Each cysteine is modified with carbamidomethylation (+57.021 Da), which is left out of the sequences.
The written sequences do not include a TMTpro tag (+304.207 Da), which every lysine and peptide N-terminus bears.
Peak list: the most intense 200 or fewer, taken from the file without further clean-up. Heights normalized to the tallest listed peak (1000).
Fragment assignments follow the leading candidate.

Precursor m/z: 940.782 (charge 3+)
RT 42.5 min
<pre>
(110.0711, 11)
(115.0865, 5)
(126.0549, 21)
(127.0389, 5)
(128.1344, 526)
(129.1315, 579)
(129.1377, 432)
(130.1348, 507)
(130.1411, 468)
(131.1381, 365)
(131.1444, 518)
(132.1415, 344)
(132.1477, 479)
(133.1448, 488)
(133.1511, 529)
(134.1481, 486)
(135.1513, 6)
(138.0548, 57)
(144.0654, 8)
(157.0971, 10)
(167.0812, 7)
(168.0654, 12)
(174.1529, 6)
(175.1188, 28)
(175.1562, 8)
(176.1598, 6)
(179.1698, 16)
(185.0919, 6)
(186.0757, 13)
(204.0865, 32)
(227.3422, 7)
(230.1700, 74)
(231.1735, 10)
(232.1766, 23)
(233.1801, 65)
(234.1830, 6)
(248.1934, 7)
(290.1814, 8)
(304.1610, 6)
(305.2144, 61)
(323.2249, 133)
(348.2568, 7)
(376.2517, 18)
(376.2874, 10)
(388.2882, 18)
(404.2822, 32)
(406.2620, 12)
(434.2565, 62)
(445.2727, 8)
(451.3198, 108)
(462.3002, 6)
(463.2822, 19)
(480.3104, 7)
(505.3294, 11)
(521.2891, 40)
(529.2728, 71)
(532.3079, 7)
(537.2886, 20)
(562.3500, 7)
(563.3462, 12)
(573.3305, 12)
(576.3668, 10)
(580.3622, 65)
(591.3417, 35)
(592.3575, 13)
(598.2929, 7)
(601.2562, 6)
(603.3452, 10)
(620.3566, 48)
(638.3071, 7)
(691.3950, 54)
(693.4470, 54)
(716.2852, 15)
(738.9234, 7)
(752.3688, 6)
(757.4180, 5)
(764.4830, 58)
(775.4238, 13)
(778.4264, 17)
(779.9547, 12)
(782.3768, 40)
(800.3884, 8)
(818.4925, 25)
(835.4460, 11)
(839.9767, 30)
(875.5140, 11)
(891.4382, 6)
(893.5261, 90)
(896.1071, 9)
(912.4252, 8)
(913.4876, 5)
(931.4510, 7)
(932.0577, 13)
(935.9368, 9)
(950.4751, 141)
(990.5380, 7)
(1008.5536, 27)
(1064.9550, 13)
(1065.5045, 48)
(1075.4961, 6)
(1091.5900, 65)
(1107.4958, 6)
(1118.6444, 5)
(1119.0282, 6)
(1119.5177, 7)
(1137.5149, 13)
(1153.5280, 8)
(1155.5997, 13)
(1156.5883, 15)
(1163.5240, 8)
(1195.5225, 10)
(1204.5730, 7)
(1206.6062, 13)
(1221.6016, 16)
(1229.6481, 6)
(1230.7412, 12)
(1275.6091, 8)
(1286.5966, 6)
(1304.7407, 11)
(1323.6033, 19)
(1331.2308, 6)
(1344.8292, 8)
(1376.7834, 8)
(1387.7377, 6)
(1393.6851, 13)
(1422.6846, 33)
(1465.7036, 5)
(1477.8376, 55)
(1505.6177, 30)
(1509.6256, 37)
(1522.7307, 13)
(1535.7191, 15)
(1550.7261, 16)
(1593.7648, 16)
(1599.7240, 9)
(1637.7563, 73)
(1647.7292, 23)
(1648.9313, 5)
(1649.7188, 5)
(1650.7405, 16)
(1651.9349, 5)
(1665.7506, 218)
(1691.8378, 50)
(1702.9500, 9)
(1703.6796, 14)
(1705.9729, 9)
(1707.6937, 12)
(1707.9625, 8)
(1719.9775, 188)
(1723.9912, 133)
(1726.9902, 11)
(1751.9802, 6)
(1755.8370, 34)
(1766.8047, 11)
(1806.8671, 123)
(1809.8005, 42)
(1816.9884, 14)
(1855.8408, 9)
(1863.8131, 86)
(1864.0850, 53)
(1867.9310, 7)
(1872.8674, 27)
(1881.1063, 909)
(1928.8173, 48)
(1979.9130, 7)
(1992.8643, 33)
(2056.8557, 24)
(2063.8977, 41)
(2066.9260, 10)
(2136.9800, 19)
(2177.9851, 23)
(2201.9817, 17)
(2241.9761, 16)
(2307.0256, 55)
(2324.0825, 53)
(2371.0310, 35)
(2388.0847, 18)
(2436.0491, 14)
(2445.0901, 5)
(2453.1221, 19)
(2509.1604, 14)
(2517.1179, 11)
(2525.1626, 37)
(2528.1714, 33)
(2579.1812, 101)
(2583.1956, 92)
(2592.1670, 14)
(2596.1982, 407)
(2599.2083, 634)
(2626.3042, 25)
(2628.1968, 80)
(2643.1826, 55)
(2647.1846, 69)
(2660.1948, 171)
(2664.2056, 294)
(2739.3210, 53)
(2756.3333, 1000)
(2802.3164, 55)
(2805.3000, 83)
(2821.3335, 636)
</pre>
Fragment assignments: 451.3198: y1+ +K, 580.3622: y2+ +E, 693.4470: y3+ +L, 764.4830: y4+ +A, 893.5261: y5+ +E, 1008.5536: y6+ +D, 1599.7240: y11+, 1755.8370: y12+ +R, 935.9368: y13++ +D, 434.2565: b1+ +E, 521.2891: b2+ +S, 620.3566: b3+ +V, 691.3950: b4+ +A, 778.4264: b5+ +S, 835.4460: b6+ +G, 950.4751: b7+ +D, 1065.5045: b8+ +D, 1221.6016: b9+ +R, 1550.7261: b12+ +AEE, 1665.7506: b13+ +D, 2056.8557: b16+ +M(+15.99)DE, 562.3500: y2-H2O+, 875.5140: y5-H2O+, 990.5380: y6-H2O+, 1091.5900: y7-CH4SO+, 1691.8378: y12-CH4SO+, 1806.8671: y13-CH4SO+, 2136.9800: y17-CH4SO+, 1204.5730: b9-NH3+, 1275.6091: b10-NH3+, 638.3071: b10-NH3++, 1647.7292: b13-H2O+, 1863.8131: b15-CH4SO+, 1992.8643: b16-CH4SO+, 2063.8977: b17-CH4SO+, 406.2620: a1+, 592.3575: a3+, 1522.7307: a12+, 1637.7563: a13+, 305.2144: cleaved tag, 128.1344: tag reporter, 129.1315: tag reporter, 129.1377: tag reporter, 130.1348: tag reporter, 130.1411: tag reporter, 131.1381: tag reporter, 131.1444: tag reporter, 132.1415: tag reporter, 132.1477: tag reporter, 133.1448: tag reporter, 133.1511: tag reporter, 134.1481: tag reporter, 135.1513: tag reporter
Proposed sequence: ESVASGDDRAEEDM(+15.99)DEALEK (prob. 90%)
Mods: oxidation on M14; Explained intensity: 51%; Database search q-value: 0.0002; Observed mass: 2819.324 Da; Order not fixed by the main ion series: A10-E12

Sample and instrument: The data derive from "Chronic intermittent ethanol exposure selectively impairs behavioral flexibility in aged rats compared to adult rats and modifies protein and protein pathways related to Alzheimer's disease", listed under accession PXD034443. Organism of origin: Rattus norvegicus. Conditions of this sample: material: hippocampus; time: aged (70 weeks old at start); tmt mix: ethanol gavage and water gavage rats; fraction: 23. Proteins were proteolysed with trypsin. Instrument for these spectra: Q Exactive HF.